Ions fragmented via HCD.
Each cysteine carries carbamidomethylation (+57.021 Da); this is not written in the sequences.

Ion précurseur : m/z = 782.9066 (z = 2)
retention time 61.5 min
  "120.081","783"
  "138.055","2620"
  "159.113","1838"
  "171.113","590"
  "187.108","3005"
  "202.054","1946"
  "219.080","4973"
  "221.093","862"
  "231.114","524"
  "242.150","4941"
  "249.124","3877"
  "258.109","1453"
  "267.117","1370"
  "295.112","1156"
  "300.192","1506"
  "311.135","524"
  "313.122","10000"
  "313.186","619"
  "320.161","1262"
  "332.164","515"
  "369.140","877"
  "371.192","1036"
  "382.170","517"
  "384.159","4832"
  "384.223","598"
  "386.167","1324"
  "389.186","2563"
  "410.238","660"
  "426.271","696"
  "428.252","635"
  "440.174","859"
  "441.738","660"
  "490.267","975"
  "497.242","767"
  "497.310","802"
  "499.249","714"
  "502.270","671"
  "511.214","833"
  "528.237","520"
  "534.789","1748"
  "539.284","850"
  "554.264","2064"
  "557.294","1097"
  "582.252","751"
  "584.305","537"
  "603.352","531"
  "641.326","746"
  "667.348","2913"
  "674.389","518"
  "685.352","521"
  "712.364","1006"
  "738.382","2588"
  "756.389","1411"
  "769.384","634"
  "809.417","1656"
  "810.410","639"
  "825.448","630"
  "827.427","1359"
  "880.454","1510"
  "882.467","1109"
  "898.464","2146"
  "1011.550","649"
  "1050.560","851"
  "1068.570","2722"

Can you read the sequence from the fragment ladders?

Precursor: m/z 782.9066; charge: 2+; neutral mass: 1563.799 Da.

y ladder from the C-terminus, baseline water + proton = 19.018:
y2 313.122: +294.104 = tentatively F + M(+15.99), or M + Y, order unknown
y3 384.159: +71.037 = A
y4 497.242: +113.083 = L/I
y5 554.264: +57.022 = G
y6 667.348: +113.084 = L/I
y7 738.382: +71.034 = A
y8 809.417: +71.035 = A
y9 880.454: +71.037 = A
Last y ion to whole peptide (MH+): 684.35 = a gap (residues unknown)

b fragments, read from the N-terminus, starting with one proton (1.007):
b2 187.108: +186.101 = tentatively S + V, order unknown
b3 300.192: +113.084 = L/I
b4 428.252: +128.060 = Q
b5 557.294: +129.042 = E
b6 685.352: +128.058 = Q
b7 756.389: +71.037 = A
b8 827.427: +71.038 = A
b9 898.464: +71.037 = A
b10 1011.550: +113.086 = L/I
b11 1068.570: +57.020 = G

So far the sequence reads [186.101 Da]LQEQAAALGLA[294.104 Da], with masses in place of the unread parts. Any L could be I.

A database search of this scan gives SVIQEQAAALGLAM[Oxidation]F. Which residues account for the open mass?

SV accounts for the 186.101 gap (calc. 186.100).
M[Oxidation]F accounts for the 294.104 gap (calc. 294.104).
Whole peptide: calculated 1563.797 Da, measured 1563.799.

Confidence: very strong
Peak assignments: imm F 120.081, a2 159.113, int LG 171.113, b2 187.108, int AM[Oxidation] 219.080, int IQ 242.150, y2-CH4SO 249.124, int QE 258.109, y2-H2O 295.112, b3 300.192, y2 313.122, int AALG 313.186, y3-CH4SO 320.161, int LAM[Oxidation] 332.164, int IQE 371.192, y3 384.159, int QEQ 386.167, int GLAM[Oxidation] 389.186, b4-H2O 410.238, b4 428.252, y5-CH4SO 490.267, y4 497.242, int IQEQ 499.249, b5-H2O 539.284, y5 554.264, b5 557.294, y6-CH4SO 603.352, y6 667.348, y7-CH4SO 674.389, b6 685.352, y7 738.382, b7 756.389, y8 809.417, b8 827.427, y9 880.454, b9 898.464, b10 1011.550, b11-H2O 1050.560, b11 1068.570